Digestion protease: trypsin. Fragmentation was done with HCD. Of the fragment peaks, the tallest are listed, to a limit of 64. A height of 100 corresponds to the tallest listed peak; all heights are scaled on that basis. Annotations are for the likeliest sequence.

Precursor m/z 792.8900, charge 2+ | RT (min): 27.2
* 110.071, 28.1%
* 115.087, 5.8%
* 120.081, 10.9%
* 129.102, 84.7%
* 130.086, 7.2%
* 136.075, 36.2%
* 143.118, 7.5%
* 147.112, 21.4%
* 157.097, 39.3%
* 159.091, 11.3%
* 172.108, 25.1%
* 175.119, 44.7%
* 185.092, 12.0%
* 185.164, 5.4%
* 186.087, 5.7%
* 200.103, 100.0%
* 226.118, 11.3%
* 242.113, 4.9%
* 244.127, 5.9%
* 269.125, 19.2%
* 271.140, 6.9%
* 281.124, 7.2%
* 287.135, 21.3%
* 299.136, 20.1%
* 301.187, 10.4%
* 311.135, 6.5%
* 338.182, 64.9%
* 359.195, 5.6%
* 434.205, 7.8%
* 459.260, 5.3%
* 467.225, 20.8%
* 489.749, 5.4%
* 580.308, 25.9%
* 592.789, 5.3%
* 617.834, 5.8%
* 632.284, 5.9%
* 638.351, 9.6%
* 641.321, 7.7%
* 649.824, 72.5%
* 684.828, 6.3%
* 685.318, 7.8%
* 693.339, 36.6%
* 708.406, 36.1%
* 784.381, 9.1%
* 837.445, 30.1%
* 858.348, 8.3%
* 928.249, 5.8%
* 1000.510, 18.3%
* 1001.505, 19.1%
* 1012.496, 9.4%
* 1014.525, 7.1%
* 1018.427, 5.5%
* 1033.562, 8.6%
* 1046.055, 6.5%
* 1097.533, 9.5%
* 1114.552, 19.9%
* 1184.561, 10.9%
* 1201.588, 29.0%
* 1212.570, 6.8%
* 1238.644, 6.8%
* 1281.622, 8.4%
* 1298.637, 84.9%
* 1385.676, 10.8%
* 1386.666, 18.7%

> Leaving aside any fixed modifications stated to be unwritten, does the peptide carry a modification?
Yes. The peptide carries the following: carbamylation on the N-terminus.

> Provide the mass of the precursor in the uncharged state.
1583.765 Da, which is the difference m/z − 1.00728 multiplied by 2.

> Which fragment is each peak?
200.103 = b2 | 1298.637 = y10 | 649.824 = y10(2+) | 338.182 = y2 | 175.119 = y1 | 157.097 = int SP-28 | 693.339 = y11(2+) | 136.075 = immonium Y | 708.406 = y5 | 837.445 = y6 | 1201.588 = y9 | 580.308 = y4 | 172.108 = a2 | 287.135 = b3 | 467.225 = y3 | 299.136 = int PSN | 1114.552 = y8 | 269.125 = b3-18 | 1000.510 = y7 | 185.092 = int SP | 1184.561 = y9-17 | 1385.676 = y11 | 1097.533 = y8-17 | 784.381 = precursor-17(2+) | 1281.622 = y10-17 | 281.124 = int PSN-18 | 684.828 = y11-17(2+) | 592.789 = y9-17(2+)

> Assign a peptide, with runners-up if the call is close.
(+43.01)-GVSPSNYEKLEYR
Reliability: near certain

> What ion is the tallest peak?
m/z 200.103 = b2; the first 2 residues (GV), charge 1+.